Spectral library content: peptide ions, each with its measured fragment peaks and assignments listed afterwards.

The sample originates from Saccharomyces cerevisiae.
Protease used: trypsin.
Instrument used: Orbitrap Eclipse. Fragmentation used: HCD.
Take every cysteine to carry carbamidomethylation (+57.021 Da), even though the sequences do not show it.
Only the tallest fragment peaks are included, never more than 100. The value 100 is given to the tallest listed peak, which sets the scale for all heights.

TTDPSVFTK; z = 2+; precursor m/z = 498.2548
157.097 [13%]
160.712 [10%]
172.948 [10%]
175.107 [23%] a2
179.806 [10%]
181.627 [21%]
181.646 [20%]
185.092 [24%] b2-H2O
187.107 [11%] internal SV
203.103 [30%] b2
217.082 [15%] internal TD
240.476 [11%]
248.157 [11%] y2
253.094 [22%]
300.120 [13%] b3-H2O
354.637 [14%]
395.226 [17%] y3
415.706 [12%]
428.838 [12%]
535.233 [14%]
641.820 [14%]
664.275 [19%]
678.379 [100%] y6
793.409 [51%] y7
827.334 [17%]
1534.962 [13%]
1837.016 [13%]
Assignment confidence: 0.99